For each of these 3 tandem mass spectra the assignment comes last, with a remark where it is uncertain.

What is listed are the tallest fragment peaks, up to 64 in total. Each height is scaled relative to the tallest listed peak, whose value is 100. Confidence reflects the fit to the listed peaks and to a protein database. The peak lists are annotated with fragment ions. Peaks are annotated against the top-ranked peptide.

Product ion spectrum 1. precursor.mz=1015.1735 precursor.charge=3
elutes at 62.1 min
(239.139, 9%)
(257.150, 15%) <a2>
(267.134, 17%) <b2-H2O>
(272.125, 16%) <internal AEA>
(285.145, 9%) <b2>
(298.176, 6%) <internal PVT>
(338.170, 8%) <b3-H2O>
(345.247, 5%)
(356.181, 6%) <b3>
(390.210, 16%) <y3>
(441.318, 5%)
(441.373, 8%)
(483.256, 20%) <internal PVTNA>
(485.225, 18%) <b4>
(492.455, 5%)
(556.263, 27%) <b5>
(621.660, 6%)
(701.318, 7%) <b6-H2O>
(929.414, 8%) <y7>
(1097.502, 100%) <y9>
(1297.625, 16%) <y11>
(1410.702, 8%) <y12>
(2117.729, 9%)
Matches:
1. [+42.0106]-EIAEAYLGYPVTNAVITVPAYFNDSQR, toss-up, 40%
2. other, toss-up, 60%

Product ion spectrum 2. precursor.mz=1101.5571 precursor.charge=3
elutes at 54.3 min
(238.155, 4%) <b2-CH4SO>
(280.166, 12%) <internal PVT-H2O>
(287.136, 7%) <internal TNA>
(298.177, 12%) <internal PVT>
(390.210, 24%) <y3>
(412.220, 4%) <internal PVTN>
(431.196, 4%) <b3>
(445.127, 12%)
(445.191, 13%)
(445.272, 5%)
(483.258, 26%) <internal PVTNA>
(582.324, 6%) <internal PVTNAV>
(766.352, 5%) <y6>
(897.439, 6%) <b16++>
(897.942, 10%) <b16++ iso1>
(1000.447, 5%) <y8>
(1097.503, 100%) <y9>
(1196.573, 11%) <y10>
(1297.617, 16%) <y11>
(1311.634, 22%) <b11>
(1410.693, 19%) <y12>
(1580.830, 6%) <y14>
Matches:
1. [+26.0157]-M[+15.9949]KEIAEAYLGYPVTNAVITVPAYFNDSQR, long shot, 35%
2. other, likely, 65%

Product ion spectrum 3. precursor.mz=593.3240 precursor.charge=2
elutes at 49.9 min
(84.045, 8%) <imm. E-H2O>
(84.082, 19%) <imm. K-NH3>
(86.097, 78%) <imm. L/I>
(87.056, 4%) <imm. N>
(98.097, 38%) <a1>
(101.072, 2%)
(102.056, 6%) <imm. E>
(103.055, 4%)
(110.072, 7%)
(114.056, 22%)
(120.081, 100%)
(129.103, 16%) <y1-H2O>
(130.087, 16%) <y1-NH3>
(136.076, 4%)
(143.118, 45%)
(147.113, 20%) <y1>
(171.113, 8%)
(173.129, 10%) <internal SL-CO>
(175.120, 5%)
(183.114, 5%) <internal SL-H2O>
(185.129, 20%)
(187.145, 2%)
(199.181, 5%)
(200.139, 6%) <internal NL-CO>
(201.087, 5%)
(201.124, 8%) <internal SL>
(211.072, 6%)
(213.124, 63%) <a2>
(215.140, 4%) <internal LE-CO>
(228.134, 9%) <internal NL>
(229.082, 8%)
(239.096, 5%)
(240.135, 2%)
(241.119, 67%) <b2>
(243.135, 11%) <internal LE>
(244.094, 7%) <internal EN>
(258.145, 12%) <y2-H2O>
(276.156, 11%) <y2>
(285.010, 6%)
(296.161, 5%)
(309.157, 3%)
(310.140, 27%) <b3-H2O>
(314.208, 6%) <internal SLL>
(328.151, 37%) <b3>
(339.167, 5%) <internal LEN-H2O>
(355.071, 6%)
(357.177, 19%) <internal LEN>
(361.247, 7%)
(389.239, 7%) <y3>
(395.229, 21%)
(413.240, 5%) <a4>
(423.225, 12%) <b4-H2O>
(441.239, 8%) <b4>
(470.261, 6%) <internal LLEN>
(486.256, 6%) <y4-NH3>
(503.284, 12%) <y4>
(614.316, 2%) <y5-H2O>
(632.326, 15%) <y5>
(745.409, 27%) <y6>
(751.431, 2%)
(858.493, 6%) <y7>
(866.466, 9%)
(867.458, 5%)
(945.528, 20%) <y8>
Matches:
1. [+26.0157]-VDSLLENLEK, very likely, 85%
2. other, long shot, 15%
Bonds covered: 8 of 9

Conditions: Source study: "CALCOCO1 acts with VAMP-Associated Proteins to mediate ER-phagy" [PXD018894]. Taxon: Homo sapiens. GFP immunoprecipitation (µMACS), SDS-PAGE, in-gel reduction, alkylation and trypsin digestion, C18 tip cleanup; EASY-nLC1000 with 50 cm C18 EASY-Spray column, 50 min gradient; Q Exactive, data-dependent Top10. Sample conditions: strain: Flp-In T-REx HEK293; material: cell lysate; genotype: stable expression of EGFP-CALCOCO1; treatment: bait: EGFP-CALCOCO1; extract: GFP immunoprecipitate. Digest: trypsin. Acquired on Q Exactive with HCD.